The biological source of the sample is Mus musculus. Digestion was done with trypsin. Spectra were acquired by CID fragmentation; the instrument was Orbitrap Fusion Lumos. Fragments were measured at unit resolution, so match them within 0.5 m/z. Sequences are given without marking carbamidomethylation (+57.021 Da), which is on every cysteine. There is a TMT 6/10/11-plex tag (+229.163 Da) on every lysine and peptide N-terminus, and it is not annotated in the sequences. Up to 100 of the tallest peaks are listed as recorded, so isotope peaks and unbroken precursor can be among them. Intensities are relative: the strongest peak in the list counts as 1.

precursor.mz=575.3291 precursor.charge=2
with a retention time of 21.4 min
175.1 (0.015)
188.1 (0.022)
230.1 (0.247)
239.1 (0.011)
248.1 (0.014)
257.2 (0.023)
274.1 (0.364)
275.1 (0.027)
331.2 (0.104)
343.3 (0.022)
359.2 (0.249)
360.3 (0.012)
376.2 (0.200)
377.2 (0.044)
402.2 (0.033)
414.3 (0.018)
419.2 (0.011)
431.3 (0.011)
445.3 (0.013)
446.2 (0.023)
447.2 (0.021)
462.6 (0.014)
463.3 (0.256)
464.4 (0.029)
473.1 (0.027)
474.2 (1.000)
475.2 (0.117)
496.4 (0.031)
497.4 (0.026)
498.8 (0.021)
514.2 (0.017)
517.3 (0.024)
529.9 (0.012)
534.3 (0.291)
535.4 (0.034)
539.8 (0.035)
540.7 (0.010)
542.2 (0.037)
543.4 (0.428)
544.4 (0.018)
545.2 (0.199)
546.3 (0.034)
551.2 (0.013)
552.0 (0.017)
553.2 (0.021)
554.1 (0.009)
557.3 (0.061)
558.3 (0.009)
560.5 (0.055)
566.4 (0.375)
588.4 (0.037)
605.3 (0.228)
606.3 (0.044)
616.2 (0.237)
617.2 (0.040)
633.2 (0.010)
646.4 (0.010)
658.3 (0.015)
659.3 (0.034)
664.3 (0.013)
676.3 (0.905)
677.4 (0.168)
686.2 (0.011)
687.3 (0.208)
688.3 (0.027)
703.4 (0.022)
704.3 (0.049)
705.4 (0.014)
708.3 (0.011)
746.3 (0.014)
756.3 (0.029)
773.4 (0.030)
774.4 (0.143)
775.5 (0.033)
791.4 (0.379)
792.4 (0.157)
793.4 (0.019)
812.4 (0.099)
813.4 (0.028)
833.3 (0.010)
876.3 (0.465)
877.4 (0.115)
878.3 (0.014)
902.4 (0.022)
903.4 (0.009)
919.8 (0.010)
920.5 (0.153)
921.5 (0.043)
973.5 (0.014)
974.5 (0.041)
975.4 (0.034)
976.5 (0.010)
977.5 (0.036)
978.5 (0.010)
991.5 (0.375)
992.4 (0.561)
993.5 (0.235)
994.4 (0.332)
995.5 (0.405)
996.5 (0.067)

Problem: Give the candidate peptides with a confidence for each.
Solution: EDAAASK, 99%

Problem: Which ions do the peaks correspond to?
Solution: 474.2: b2+ | 676.3: y5+ | 791.4: y6+ | 566.4: precursor-H2O++ | 534.3: y3+ | 463.3: y2+ | 359.2: b1+ | 616.2: b4+ | 605.3: y4+ | 687.3: b5+ | 376.2: y1+ | 545.2: b3+ | 677.4: y5+ iso1 | 792.4: y6+ iso1 | 774.4: b6+ | 475.2: b2+ iso1 | 331.2: a1+ | 377.2: y1+ iso1 | 606.3: y4+ iso1 | 617.2: b4+ iso1 | 535.4: y3+ iso1 | 546.3: b3+ iso1 | 775.5: b6+ iso1 | 773.4: y6-H2O+ | 464.4: y2+ iso1 | 756.3: b6-H2O+ | 688.3: b5+ iso1 | 360.3: b1+ iso1

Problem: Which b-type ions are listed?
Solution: b1, b2, b3, b4, b5 and b6.